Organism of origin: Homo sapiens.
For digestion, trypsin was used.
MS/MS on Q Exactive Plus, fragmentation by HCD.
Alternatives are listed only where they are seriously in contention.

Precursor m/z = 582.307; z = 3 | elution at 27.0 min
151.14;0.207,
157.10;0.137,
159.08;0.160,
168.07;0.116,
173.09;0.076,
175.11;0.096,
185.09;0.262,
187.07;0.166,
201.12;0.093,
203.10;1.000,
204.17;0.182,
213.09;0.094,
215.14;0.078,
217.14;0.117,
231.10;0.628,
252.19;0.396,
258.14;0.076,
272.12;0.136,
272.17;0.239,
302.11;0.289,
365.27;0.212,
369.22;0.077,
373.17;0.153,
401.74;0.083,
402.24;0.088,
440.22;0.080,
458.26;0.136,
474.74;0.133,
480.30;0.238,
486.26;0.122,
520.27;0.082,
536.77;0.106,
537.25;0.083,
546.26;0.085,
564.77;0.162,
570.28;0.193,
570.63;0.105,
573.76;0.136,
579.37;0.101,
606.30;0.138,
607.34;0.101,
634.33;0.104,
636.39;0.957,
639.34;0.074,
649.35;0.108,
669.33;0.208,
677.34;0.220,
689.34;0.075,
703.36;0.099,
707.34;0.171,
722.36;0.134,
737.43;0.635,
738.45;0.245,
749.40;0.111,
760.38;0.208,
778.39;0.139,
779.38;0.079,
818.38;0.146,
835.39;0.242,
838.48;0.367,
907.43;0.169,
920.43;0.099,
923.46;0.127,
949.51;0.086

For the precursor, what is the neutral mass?
Evaluating 3 × (m/z − 1.00728) gives 1743.899 Da.

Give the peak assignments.
151.14 (y(1) +K[Label:2H(4)]) | 252.19 (y(2) +T) | 365.27 (y(3) +I) | 480.30 (y(4) +D) | 579.37 (y(5) +V) | 636.39 (y(6) +G) | 737.43 (y(7) +T) | 369.22 (y(7)^2) | 838.48 (y(8) +T) | 231.10 (b(2) +TE) | 634.33 (b(6)) | 778.39 (b(8) +SG) | 907.43 (b(9) +E) | 949.51 (y(9)-H2O) | 749.40 (y(15)-NH3^2) | 213.09 (b(2)-H2O) | 703.36 (b(7)-H2O) | 760.38 (b(8)-H2O) | 203.10 (a(2)) | 157.10 (int. GV) | 159.08 (int. AS) | 187.07 (int. GE) | 204.17 (int. AK[Label:2H(4)]) | 215.14 (int. IT) | 258.14 (int. TGV) | 272.12 (int. GVD) | 373.17 (int. TGVD)

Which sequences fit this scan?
{"TEAK[Label:2H(4)]EASGETTGVDITK[Label:2H(4)]": "99%"}